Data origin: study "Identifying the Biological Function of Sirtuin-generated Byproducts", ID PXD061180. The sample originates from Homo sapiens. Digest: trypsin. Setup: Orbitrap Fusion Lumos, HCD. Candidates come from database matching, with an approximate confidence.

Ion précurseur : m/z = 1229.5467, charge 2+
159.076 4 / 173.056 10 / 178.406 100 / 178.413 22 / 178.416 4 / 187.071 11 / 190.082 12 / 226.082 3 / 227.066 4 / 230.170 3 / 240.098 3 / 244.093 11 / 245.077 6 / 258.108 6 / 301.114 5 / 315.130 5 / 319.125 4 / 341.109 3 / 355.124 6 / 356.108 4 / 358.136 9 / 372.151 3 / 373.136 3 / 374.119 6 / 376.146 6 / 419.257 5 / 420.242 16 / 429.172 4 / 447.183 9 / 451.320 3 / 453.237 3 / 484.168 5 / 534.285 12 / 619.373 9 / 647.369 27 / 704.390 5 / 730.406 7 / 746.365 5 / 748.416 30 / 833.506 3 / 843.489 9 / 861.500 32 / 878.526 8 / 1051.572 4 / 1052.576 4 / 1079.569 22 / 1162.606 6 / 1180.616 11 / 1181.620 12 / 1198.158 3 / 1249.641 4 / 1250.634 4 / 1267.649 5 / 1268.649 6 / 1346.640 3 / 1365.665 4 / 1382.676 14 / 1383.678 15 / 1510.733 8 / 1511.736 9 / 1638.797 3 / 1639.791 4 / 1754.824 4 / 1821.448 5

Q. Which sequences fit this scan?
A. [TMTpro]-DNLTLW[Dioxidation]TSDQQDEEAGEGN
Match confidence: 0.90

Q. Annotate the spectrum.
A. 190.082 -> y2; 319.125 -> y3; 376.146 -> y4; 447.183 -> y5; 420.242 -> b1; 534.285 -> b2; 647.369 -> b3; 748.416 -> b4; 861.500 -> b5; 1079.569 -> b6; 1180.616 -> b7; 1267.649 -> b8; 1382.676 -> b9; 1510.733 -> b10; 1638.797 -> b11; 173.056 -> y2-NH3; 301.114 -> y3-H2O; 358.136 -> y4-H2O; 429.172 -> y5-H2O; 730.406 -> b4-H2O; 843.489 -> b5-H2O; 1162.606 -> b7-H2O; 1249.641 -> b8-H2O; 619.373 -> a3; 833.506 -> a5; 1051.572 -> a6; 159.076 -> internal-GE-CO; 187.071 -> internal-GE; 227.066 -> internal-DE-H2O; 240.098 -> internal-EAG-H2O; 244.093 -> internal-DQ; 245.077 -> internal-DE; 258.108 -> internal-EAG; 315.130 -> internal-AGEG; 355.124 -> internal-QDE-H2O; 356.108 -> internal-DEE-H2O; 372.151 -> internal-DQQ; 373.136 -> internal-QDE; 374.119 -> internal-DEE; 1052.576 -> a6 13C; 1181.620 -> b7 13C; 1250.634 -> b8-H2O 13C; 1268.649 -> b8 13C; 1383.678 -> b9 13C; 1511.736 -> b10 13C; 1639.791 -> b11 13C

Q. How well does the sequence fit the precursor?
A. We calculate m/z 1229.5443, so the error is +2.0 ppm.